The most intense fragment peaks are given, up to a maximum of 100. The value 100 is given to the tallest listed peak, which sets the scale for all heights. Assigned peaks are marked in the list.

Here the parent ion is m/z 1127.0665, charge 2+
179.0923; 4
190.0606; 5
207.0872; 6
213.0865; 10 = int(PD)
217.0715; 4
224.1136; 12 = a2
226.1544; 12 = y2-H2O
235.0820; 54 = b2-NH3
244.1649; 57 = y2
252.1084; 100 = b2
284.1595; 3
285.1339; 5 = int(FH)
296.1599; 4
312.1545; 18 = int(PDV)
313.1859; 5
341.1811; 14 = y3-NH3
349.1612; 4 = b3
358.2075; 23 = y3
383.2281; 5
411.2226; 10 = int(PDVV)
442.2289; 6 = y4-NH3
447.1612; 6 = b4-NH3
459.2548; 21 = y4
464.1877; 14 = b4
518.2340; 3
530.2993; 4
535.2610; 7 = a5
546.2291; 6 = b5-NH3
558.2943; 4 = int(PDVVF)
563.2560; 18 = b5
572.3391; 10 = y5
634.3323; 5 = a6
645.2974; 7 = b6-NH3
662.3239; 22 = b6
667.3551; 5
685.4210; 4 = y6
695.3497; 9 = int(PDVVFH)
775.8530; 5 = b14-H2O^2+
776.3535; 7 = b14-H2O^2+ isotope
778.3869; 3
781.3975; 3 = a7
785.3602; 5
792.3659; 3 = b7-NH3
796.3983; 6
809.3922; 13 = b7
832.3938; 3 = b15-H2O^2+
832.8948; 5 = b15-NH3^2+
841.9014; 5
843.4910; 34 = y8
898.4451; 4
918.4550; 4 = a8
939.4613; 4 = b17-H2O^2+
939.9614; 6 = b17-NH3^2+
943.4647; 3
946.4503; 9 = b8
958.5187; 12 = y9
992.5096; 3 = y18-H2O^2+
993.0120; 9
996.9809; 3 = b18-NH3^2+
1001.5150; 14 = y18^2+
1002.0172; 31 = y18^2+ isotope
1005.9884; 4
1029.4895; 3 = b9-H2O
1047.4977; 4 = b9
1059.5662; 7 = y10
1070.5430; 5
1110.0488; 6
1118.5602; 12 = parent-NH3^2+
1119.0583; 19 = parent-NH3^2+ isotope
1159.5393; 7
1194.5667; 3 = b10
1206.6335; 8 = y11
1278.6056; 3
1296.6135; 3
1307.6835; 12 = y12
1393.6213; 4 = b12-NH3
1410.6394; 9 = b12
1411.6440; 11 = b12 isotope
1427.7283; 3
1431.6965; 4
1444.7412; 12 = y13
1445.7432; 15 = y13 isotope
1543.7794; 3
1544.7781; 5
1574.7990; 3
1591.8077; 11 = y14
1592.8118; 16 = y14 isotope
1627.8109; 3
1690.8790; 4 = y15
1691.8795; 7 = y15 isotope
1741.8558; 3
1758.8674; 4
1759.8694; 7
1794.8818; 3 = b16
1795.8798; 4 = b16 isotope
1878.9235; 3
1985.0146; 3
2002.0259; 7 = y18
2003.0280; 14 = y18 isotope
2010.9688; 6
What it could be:
  NHPDVVFHTFTN[+0.9840]GTLLTNPK (99%)
Mods: deamidation on N12; Chemical formula: C102H153N27O31; Calculated monoisotopic mass: 2252.1226 Da; Precursor mass error: -1.8 ppm; Share of listed intensity explained: 84%; Cleavages seen: 16 of 19; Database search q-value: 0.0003; Protein: Fe-S oxidoreductase (COPRO5265_1239, B5Y9U8); Position in protein: 174-193; Species: Coprothermobacter proteolyticus

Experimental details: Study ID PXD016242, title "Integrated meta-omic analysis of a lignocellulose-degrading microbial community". The sample: organism: SEM1b microbial consortium (Ruminiclostridium thermocellum, Coprothermobacter proteolyticus, Methanothermobacter thermautotrophicus and others); material: cells from culture; medium: spruce cellulose medium; time: 18 h. Digest: trypsin. How were the spectra acquired? On Q Exactive, using HCD.